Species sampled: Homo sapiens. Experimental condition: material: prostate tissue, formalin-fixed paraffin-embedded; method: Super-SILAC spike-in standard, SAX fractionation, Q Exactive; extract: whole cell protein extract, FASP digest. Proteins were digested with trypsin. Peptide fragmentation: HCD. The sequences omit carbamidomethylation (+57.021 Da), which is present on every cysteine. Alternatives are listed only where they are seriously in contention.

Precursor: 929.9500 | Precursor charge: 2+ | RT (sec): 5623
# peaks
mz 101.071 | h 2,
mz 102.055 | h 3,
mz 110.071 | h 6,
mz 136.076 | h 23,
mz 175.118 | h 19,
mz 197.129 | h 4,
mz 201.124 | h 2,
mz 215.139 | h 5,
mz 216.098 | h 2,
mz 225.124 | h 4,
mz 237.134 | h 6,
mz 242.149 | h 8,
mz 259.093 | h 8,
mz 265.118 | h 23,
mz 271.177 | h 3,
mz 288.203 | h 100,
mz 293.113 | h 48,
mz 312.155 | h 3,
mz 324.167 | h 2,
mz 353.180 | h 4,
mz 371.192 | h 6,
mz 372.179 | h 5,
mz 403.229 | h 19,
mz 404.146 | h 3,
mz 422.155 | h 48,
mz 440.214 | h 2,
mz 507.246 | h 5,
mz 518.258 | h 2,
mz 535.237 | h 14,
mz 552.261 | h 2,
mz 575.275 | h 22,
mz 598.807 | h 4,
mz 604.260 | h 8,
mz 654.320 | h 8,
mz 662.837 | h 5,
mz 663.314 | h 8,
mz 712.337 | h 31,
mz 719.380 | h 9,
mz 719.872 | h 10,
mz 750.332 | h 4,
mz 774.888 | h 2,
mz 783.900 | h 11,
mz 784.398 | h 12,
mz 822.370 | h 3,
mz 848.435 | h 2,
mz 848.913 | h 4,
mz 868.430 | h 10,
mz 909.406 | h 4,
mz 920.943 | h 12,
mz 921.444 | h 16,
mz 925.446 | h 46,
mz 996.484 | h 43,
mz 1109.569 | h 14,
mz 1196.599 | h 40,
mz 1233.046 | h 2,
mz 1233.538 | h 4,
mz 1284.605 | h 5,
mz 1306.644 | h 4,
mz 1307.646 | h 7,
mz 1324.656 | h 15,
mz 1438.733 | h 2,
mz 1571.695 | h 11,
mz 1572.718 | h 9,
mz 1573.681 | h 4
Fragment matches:
* 175.118 = y_1 +R
* 288.203 = y_2 +L
* 403.229 = y_3 +D
* 518.258 = y_4 +D
* 575.275 = y_5 +G
* 712.337 = y_6 +H
* 868.430 = y_7 +R
* 925.446 = y_8 +G
* 996.484 = y_9 +A
* 1196.599 = y_11 +VT
* 598.807 = y_11++
* 1324.656 = y_12 +Q
* 662.837 = y_12++
* 719.380 = y_13++ +L
* 783.900 = y_14++ +E
* 848.435 = y_15++ +E
* 293.113 = b_2 +YE
* 422.155 = b_3 +E
* 535.237 = b_4 +L
* 1571.695 = b_14
* 271.177 = y_2-NH3
* 1306.644 = y_12-H2O
* 1307.646 = y_12-NH3
* 654.320 = y_12-NH3++
* 774.888 = y_14-H2O++
* 404.146 = b_3-H2O
* 265.118 = a_2
* 507.246 = a_4
* 920.943 = p-H2O++
* 921.444 = p-NH3++
* 201.124 = int(VT)
* 242.149 = int(LQ)
* 259.093 = int(EE)
* 353.180 = int(ELQ-H2O)
* 371.192 = int(ELQ)
* 101.071 = imm(Q)
* 102.055 = imm(E)
* 110.071 = imm(H)
* 136.076 = imm(Y)
* 784.398 = y_14++ isotope
Candidate: YEELQVTAGRHGDDLR
Confidence in the match: 0.99
Formula: C78H123N25O28
Mass error: -6.2 ppm
Intensity explained: 85%
Bond coverage: 14 of 15
Precursor neutral mass: 1857.885 Da
Residues whose order the peaks leave open: V6-T7